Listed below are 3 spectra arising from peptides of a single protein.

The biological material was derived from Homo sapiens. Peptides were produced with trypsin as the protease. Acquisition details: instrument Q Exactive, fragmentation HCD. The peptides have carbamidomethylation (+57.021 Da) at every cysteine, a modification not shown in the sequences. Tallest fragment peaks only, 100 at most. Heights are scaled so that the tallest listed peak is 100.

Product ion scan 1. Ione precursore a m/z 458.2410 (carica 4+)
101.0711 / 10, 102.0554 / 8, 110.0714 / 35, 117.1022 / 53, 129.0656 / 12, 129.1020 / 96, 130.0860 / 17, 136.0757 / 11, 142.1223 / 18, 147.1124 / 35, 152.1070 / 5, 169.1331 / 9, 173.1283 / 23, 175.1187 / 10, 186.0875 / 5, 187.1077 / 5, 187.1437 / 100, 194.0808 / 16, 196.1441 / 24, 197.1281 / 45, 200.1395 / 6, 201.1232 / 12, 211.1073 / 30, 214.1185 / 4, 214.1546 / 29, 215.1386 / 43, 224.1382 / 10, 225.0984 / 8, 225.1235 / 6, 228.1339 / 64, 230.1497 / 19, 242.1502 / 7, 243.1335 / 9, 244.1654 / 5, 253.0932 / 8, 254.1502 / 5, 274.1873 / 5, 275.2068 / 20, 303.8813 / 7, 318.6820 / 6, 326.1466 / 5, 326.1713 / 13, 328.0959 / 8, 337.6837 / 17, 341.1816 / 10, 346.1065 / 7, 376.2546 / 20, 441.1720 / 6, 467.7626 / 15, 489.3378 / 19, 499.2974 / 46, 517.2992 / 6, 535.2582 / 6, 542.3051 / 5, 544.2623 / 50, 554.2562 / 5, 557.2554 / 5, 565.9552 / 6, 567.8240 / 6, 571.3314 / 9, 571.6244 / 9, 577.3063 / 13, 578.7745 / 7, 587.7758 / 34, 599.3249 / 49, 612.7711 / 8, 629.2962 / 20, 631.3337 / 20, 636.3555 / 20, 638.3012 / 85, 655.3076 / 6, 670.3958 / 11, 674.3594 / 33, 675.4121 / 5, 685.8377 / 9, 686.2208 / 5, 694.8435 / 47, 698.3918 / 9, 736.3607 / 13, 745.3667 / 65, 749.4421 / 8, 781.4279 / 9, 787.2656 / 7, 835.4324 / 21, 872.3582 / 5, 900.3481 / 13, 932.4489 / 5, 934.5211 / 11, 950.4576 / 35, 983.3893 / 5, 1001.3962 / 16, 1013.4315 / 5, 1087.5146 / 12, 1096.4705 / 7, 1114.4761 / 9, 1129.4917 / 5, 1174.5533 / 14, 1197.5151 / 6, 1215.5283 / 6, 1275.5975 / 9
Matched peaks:
147.11 → y1
275.21 → y2
376.25 → y3
489.34 → y4
835.43 → y7
950.46 → y8
1087.51 → y9
544.26 → y9²⁺
1174.55 → y10
587.78 → y10²⁺
1275.60 → y11
638.30 → y11²⁺
694.84 → y12²⁺
745.37 → y13²⁺
228.13 → b2
129.10 → y1-H2O
130.09 → y1-NH3
932.45 → y8-H2O
535.26 → y9-H2O²⁺
578.77 → y10-H2O²⁺
629.30 → y11-H2O²⁺
685.84 → y12-H2O²⁺
736.36 → y13-H2O²⁺
211.11 → b2-NH3
200.14 → a2
326.15 → internal TSH
441.17 → internal TSHD
101.07 → imm Q
102.06 → imm E
110.07 → imm H
Proposed sequence: VQITLTSHDCGELTKK (almost certain, 99%)
Probable second peptide in the scan: RLQGSGVTVNALHPGVAR, charge 4, m/z 458.76; its peaks: y1 175.12, y5 499.30, b5 542.31, b6 599.32, y6 636.36, b7 698.39, y7 749.44, y9 934.52

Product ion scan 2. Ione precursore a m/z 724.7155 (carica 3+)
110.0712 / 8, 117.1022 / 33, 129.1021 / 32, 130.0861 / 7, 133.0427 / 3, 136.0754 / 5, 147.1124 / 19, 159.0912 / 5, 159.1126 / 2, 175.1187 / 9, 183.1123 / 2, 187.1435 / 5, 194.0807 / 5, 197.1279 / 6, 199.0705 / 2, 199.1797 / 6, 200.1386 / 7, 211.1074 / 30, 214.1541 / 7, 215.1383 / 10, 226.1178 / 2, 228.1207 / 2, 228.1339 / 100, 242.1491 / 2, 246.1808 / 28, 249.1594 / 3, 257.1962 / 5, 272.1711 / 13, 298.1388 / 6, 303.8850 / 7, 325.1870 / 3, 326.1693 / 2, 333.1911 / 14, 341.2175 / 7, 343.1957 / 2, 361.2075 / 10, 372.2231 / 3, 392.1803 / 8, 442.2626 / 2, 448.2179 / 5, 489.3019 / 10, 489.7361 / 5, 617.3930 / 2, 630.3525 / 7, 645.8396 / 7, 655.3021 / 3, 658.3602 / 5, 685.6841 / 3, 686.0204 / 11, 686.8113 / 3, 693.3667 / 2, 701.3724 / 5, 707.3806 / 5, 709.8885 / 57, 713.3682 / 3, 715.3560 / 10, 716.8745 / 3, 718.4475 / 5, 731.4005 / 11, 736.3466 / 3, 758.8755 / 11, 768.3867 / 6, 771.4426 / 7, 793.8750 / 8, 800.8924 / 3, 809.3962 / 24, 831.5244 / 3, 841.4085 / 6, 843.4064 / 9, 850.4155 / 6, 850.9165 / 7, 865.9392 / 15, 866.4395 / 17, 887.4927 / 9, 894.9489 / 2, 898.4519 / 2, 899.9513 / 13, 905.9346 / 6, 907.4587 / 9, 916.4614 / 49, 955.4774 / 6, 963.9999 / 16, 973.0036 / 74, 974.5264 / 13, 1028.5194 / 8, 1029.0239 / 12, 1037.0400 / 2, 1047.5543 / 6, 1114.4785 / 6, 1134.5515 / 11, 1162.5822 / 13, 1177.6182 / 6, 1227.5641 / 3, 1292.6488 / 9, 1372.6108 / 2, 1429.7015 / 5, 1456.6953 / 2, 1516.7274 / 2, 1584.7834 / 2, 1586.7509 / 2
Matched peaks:
147.11 → y1
246.18 → y2
361.21 → y3
489.30 → y4
617.39 → y5
718.45 → y6
831.52 → y7
1177.62 → y10
1292.65 → y11
1429.70 → y12
715.36 → y12²⁺
1516.73 → y13
758.88 → y13²⁺
809.40 → y14²⁺
865.94 → y15²⁺
916.46 → y16²⁺
973.00 → y17²⁺
1037.04 → y18²⁺
228.13 → b2
341.22 → b3
442.26 → b4
129.10 → y1-H2O
130.09 → y1-NH3
343.20 → y3-H2O
907.46 → y16-H2O²⁺
1028.52 → y18-NH3²⁺
211.11 → b2-NH3
200.14 → a2
187.14 → internal IT-CO
197.13 → internal IT-H2O
214.15 → internal QI-CO
215.14 → internal IT
242.15 → internal QI
257.20 → internal KK
372.22 → internal KKD
110.07 → imm H
133.04 → imm C(cam)
866.44 → y15²⁺+i
1029.02 → y18-NH3²⁺+i
Proposed sequence: VQITLTSHDCGELTKKDVK (almost certain, 99%)

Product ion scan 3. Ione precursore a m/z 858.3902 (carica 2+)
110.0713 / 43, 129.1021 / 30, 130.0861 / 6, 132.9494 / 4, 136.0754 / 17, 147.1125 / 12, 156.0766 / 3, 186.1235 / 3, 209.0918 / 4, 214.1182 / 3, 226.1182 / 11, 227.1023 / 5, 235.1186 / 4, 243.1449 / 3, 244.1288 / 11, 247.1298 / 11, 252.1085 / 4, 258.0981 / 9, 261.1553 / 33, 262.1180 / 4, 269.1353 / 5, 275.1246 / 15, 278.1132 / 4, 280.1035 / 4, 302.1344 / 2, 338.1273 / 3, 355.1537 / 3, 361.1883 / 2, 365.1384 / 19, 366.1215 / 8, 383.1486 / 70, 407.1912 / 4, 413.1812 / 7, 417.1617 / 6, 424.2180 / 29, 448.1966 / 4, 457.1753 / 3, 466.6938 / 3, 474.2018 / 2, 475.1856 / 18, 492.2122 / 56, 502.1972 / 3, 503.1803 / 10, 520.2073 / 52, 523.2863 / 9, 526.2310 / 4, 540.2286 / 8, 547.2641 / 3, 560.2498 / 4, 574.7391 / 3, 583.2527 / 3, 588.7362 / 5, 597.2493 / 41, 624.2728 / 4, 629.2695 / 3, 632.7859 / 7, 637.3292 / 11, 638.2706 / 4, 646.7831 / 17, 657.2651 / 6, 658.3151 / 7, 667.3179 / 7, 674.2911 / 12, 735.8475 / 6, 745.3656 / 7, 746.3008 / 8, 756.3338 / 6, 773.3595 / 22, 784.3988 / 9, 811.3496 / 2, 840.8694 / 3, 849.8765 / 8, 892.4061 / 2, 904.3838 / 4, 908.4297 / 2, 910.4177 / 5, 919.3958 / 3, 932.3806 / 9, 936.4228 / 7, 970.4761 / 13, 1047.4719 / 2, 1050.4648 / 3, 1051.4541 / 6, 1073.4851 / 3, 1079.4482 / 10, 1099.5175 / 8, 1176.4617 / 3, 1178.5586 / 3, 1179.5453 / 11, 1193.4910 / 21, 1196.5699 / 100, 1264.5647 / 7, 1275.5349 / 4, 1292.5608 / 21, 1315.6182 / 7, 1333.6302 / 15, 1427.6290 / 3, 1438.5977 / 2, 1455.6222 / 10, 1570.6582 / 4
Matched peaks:
147.11 → y1
261.16 → y2
424.22 → y3
523.29 → y4
637.33 → y5
784.40 → y6
970.48 → y7
1099.52 → y8
1196.57 → y9
1333.63 → y10
667.32 → y10²⁺
735.85 → y11²⁺
383.15 → b3
520.21 → b4
746.30 → b6
932.38 → b7
466.69 → b7²⁺
1079.45 → b8
540.23 → b8²⁺
1193.49 → b9
597.25 → b9²⁺
1292.56 → b10
646.78 → b10²⁺
1455.62 → b11
129.10 → y1-H2O
130.09 → y1-NH3
243.14 → y2-H2O
244.13 → y2-NH3
407.19 → y3-NH3
1178.56 → y9-H2O
1179.55 → y9-NH3
1315.62 → y10-H2O
658.32 → y10-H2O²⁺
365.14 → b3-H2O
366.12 → b3-NH3
502.20 → b4-H2O
503.18 → b4-NH3
1176.46 → b9-NH3
588.74 → b9-NH3²⁺
1275.53 → b10-NH3
638.27 → b10-NH3²⁺
1438.60 → b11-NH3
355.15 → a3
492.21 → a4
904.38 → a7
1051.45 → a8
1264.56 → a10
1427.63 → a11
849.88 → precursor-NH3²⁺
186.12 → internal NV-CO
209.09 → internal PE-H2O
214.12 → internal NV
227.10 → internal PE
235.12 → internal HP
247.13 → internal HH-CO
252.11 → internal NH
262.12 → internal FN
275.12 → internal HH
278.11 → internal YN
361.19 → internal FNV
413.18 → internal PEW
448.20 → internal WFN
547.26 → internal WFNV
560.25 → internal PEWF
674.29 → internal PEWFN
773.36 → internal PEWFNV
110.07 → imm H
136.08 → imm Y
Proposed sequence: MNHHPEWFNVYNK (almost certain, 99%)

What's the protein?
Pterin-4-alpha-carbinolamine dehydratase 2 (PCBD2, Q9H0N5).

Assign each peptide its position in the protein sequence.
MNHHPEWFNVYNK (87-99), VQITLTSHDCGELTKK (100-115), VQITLTSHDCGELTKKDVK (100-118).

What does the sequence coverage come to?
25%, that is 32 of 130 residues.